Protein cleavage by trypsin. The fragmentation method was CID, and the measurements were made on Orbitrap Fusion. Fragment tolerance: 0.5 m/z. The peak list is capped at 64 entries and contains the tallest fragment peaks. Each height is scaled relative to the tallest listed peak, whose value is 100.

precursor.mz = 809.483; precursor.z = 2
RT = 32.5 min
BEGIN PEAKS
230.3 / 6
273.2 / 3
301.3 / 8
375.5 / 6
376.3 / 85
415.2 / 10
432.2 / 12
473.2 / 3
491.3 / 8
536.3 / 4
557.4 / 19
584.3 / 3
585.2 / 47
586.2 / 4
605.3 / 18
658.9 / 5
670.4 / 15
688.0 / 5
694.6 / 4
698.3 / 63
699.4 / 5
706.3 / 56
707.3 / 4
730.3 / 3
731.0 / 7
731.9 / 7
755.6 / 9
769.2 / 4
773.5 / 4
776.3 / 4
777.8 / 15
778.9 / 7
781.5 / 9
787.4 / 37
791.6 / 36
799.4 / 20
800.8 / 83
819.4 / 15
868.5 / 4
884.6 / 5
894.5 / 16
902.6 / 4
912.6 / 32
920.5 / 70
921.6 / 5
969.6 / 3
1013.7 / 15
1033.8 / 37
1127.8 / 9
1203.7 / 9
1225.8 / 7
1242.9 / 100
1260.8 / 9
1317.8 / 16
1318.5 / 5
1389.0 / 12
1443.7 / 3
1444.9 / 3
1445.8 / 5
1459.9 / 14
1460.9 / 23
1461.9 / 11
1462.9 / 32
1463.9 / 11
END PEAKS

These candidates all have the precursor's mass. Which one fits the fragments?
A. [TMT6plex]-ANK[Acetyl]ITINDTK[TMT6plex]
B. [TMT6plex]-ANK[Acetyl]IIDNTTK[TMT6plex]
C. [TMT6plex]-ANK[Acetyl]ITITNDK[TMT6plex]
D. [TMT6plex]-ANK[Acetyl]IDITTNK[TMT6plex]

Best fit: C
Matched b and y fragment ions: 15 for A, 11 for B, 19 for C and 11 for D.

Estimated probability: 0.99
Annotation:
  1242.9 b9
  376.3 y1
  800.8 parent-H2O^2
  920.5 y6
  698.3 b4
  706.3 y4
  585.2 b3
  1033.8 y7
  912.6 b6
  799.4 b5
  557.4 a3
  605.3 y3
  1317.8 y9
  894.5 b6-H2O
  670.4 a4
  819.4 y5
  1013.7 b7
  415.2 b2
  1203.7 y8
  781.5 b5-H2O
  1127.8 b8
  491.3 y2
  301.3 b1
  1225.8 b9-NH3
  884.6 a6
  699.4 b4 iso1
  921.6 y6 iso1
  586.2 b3 iso1
  902.6 y6-H2O
  707.3 y4 iso1
  273.2 a1
  473.2 y2-H2O